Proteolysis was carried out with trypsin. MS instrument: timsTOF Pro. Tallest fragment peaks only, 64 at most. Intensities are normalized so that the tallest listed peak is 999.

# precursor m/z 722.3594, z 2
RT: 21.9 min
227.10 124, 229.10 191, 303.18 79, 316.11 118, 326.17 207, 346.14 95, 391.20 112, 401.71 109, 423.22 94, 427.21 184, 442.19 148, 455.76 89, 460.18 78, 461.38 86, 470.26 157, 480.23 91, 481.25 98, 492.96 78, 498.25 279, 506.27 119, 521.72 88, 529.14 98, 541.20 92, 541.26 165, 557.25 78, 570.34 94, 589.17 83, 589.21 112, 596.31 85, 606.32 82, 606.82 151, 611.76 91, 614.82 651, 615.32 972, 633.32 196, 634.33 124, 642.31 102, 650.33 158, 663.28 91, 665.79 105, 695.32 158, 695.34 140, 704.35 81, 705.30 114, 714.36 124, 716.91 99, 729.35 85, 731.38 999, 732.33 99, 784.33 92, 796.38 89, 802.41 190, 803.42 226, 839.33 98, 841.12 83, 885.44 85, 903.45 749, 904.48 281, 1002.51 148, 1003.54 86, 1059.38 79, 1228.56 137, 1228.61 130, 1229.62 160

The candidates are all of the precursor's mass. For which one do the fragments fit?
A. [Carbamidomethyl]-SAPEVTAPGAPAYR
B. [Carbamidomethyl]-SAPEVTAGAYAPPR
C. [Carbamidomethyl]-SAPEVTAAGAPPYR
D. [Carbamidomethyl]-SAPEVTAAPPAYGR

A ([Carbamidomethyl]-SAPEVTAPGAPAYR). A count of matched b and y ions gives 12 for A, 10 for B, 10 for C and 10 for D.

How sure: probable, 85%
Peak annotations: 326.17 is internal-PEV, 401.71 is y8²⁺, 427.21 is internal-PEVT, 442.19 is b4, 498.25 is internal-PEVTA, 506.27 is y4, 541.26 is b5, 614.82 is y12²⁺, 634.33 is y6, 642.31 is b6, 650.33 is y13²⁺, 695.34 is b7-H2O, 714.36 is y7-NH3, 731.38 is y7, 802.41 is y8, 885.44 is y9-H2O, 903.45 is y9, 1002.51 is y10, 1228.61 is y12, 1229.62 is y12 13C